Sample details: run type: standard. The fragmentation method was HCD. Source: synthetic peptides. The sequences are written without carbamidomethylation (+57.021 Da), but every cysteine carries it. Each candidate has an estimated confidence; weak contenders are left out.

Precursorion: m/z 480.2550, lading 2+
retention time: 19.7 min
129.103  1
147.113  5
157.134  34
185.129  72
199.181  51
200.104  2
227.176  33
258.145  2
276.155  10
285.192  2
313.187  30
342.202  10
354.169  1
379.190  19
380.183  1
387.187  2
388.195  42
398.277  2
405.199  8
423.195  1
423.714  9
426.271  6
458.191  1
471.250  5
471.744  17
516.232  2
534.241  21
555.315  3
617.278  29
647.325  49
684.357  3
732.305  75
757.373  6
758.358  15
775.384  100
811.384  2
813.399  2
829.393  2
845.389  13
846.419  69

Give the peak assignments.
y1 +K 147.113; y2 +E 276.155; y3 +E 405.199; y4 +E 534.241; y5 +L 647.325; y6 +Q 775.384; y6^2 388.195; y7 +A 846.419; y7^2 423.714; b2 +IA 185.129; b3 +Q 313.187; b4 +L 426.271; b5 +E 555.315; b6 +E 684.357; b7 +E 813.399; y1-H2O 129.103; y2-H2O 258.145; y3-H2O 387.187; y4-H2O 516.232; y6-H2O 757.373; y6-NH3 758.358; y6-H2O^2 379.190; y7-NH3 829.393; a2 157.134; a3 285.192; a4 398.277; parent-H2O^2 471.250; parent-NH3^2 471.744; int. AQ 200.104

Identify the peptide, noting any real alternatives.
IAQLEEEK (0.99)
Likely interfering peptide: IIDPDEEK (2+), giving b2 227.176; b3 342.202; y5 617.278; y6 732.305; y7 845.389